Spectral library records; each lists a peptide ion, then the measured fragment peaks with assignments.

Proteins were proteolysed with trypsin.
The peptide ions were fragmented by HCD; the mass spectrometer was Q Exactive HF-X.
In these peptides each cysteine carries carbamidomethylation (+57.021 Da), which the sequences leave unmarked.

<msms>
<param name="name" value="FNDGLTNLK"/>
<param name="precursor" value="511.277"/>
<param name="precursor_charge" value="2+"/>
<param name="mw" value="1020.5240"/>
<mz>103.056 110.073 120.083 129.104 130.088 136.078 143.120 147.115 157.135 175.090 175.122 185.131 187.147 199.183 200.142 204.137 215.142 216.101 217.101 219.152 226.121 228.138 233.168 234.125 235.147 242.154 245.096 249.162 260.199 261.163 262.121 263.143 294.185 299.176 300.921 341.223 349.177 357.220 374.245 462.260 475.294 484.209 519.285 588.380 614.317 629.338 630.318 645.405 647.345 652.850 653.343 664.322 725.396 727.322 742.423 743.410 760.430 763.394 777.381 806.406 857.449 874.476 892.394 923.494</mz>
<rel>3 2 100 18 6 21 2 12 3 3 2 2 11 5 2 2 3 2 16 4 2 2 6 3 22 2 10 3 4 3 9 11 6 2 2 6 3 2 6 3 11 3 10 4 3 2 6 12 7 3 3 3 2 3 3 3 55 6 2 3 8 12 3 8</rel>
<ion>"" "" "Imm-F" "y1-H2O" "y1-NH3" "" "" "y1" "" "" "" "" "internal LT-CO" "" "internal NL-CO" "" "internal LT" "internal TN" "" "" "" "internal NL" "" "a2" "" "" "b2-NH3" "" "y2" "" "b2" "" "" "" "" "" "" "y3-NH3" "y3" "" "y4" "" "" "y5" "" "" "" "y6" "" "" "" "" "" "" "y7-H2O" "y7-NH3" "y7" "" "" "" "y8-NH3" "y8" "" ""</ion>
</msms>
Estimated confidence: 99%

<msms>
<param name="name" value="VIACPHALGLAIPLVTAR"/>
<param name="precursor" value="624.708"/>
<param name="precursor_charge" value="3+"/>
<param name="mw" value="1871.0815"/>
<mz>120.083 129.104 136.077 147.115 175.122 183.152 185.167 187.110 201.126 211.147 213.163 215.106 215.142 219.152 229.121 235.119 243.137 247.148 260.201 300.946 317.223 328.712 330.134 347.209 416.292 446.279 460.253 477.760 487.331 502.794 516.793 537.231 558.371 559.368 593.339 629.406 649.330 650.316 656.418 660.391 666.417 706.407 714.948 742.492 749.389 769.503 805.467 820.433 830.488 840.542 862.471 891.462 914.542 919.496 935.498 1001.576 1004.549 1010.649 1022.528 1032.579 1103.617 1123.739 1194.767 1216.707</mz>
<rel>26 5 4 5 6 12 33 4 26 9 13 3 7 32 8 4 5 13 5 3 3 38 6 6 3 20 3 5 3 5 3 4 4 11 5 10 3 6 100 4 3 7 10 5 4 5 5 9 9 7 6 11 7 7 4 27 8 8 13 9 28 5 3 6</rel>
<ion>"" "" "" "" "y1" "internal IP-CO" "a2" "" "internal VT" "internal IP" "b2" "" "" "" "" "" "" "" "" "" "" "y6²⁺" "" "y3" "" "y4" "b9²⁺" "" "" "" "b10²⁺" "" "" "y5" "" "" "" "" "y6" "" "y13²⁺" "" "y14²⁺" "" "b7" "y7" "" "" "y16²⁺" "y8" "b8" "" "" "b9" "" "" "" "y10" "" "b10" "b11" "y11" "y12" "b12"</ion>
</msms>
Estimated confidence: 99%